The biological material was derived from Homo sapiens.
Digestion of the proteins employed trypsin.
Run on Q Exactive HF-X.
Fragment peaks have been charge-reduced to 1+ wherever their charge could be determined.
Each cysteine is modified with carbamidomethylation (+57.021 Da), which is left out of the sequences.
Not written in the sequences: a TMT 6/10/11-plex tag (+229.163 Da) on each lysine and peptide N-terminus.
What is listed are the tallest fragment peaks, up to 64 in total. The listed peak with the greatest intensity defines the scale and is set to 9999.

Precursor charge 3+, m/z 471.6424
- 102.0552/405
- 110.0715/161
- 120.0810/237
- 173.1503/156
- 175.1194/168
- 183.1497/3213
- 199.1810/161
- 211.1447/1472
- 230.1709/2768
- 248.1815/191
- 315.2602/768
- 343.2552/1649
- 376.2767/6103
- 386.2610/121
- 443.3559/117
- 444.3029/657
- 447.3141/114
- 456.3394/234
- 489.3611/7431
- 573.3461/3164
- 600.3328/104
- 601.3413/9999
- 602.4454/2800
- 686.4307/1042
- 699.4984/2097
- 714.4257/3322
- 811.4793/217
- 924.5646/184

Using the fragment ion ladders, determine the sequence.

The precursor appears at m/z 471.6424 with charge 3+; its neutral mass is 1411.905 Da.

Beginning at water plus a proton (19.018), read the y ions from the C-terminus:
y1 376.2767: +357.2589 = K(+229.16)
y2 489.3611: +113.0844 = L/I
y3 602.4454: +113.0843 = L/I
y4 699.4984: +97.0530 = P
Gap from the last y ion to MH+: 713.41 = an unassigned stretch

Reading the b ions from the N-terminus, with a proton (1.007) as the start:
b1 343.2552: +342.2479 = L/I with the terminal +229.16
b3 601.3413: +258.0861 = a mass that would fit E + E
b4 714.4257: +113.0844 = L/I
b5 811.4793: +97.0536 = P
b6 924.5646: +113.0853 = L/I
Taking water and the last b ion from MH+ leaves 470.34 = a mass that would fit K(+229.16) + L/I

Sequence with mass gaps: L{258.0861}LPLLK. Any L could be I.

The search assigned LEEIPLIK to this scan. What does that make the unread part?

EE accounts for the 258.0861 gap (calc. 258.085).
Total: 1411.906 Da calculated, 1411.905 Da from the precursor.

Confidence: very strong
Annotation:
m/z 376.2767: y1
m/z 489.3611: y2
m/z 602.4454: y3
m/z 699.4984: y4
m/z 343.2552: b1
m/z 601.3413: b3
m/z 714.4257: b4
m/z 811.4793: b5
m/z 924.5646: b6
m/z 315.2602: a1
m/z 444.3029: a2
m/z 573.3461: a3
m/z 686.4307: a4
m/z 183.1497: IP-CO internal
m/z 211.1447: IP internal
m/z 102.0552: imm E
m/z 230.1709: whole tag